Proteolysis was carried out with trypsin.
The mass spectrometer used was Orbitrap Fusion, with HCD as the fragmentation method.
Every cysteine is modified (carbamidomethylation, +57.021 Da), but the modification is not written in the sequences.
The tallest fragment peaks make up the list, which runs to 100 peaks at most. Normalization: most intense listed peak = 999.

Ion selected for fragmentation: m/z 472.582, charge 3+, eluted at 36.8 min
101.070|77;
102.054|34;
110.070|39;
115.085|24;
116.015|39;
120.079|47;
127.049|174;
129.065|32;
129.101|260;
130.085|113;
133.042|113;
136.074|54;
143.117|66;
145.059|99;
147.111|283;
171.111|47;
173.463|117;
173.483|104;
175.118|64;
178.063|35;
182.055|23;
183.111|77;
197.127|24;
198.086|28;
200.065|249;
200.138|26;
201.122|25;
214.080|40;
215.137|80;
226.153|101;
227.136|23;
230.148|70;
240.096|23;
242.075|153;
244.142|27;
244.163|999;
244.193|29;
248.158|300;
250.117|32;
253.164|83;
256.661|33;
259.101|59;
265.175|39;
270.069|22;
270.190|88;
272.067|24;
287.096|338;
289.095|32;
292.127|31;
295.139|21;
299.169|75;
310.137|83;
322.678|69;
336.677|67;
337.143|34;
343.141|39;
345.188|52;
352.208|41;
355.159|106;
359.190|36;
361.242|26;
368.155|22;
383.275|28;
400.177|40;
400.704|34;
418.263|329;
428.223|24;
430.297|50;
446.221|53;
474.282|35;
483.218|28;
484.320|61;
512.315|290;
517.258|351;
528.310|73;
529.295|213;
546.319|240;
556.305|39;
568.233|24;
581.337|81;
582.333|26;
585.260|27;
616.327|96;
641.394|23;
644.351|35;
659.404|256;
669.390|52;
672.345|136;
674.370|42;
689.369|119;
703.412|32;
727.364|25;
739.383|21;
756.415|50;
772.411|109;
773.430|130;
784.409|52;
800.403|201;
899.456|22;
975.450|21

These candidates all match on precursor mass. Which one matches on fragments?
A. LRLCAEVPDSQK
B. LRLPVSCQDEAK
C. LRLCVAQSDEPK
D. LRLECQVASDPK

LRLECQVASDPK, option D.

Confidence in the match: 0.99
Ion assignments: 101.070: immonium Q, 102.054: immonium E, 129.101: y1-H2O, 130.085: y1-NH3, 133.042: immonium C(cam), 147.111: y1, 226.153: y2-H2O, 227.136: y2-NH3, 244.163: y2, 253.164: b2-NH3, 256.661: b4 2+, 270.190: b2, 299.169: internal QVA, 336.677: b5 2+, 359.190: y3, 383.275: b3, 400.704: b6 2+, 446.221: y4, 484.320: a4, 512.315: b4, 517.258: y5, 616.327: y6, 644.351: a5, 672.345: b5, 727.364: y7-NH3, 772.411: a6, 800.403: b6